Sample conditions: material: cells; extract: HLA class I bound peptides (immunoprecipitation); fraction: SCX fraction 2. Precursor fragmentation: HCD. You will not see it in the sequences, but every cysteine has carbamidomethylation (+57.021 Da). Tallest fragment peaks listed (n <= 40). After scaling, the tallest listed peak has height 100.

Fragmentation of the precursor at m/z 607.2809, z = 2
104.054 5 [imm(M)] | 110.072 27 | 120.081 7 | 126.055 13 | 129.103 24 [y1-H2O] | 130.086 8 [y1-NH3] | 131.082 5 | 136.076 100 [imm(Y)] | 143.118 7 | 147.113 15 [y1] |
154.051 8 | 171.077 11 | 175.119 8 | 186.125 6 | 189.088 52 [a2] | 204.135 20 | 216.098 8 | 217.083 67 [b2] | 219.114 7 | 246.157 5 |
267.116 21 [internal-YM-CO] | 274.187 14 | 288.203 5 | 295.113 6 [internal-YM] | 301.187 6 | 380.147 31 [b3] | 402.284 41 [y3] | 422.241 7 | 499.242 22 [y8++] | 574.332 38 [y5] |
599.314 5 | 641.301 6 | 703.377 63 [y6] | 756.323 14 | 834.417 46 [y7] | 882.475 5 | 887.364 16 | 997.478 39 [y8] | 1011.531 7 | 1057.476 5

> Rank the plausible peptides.
SEYMEGN(+0.98)VRK
Match probability: 99%
Also possible: n/a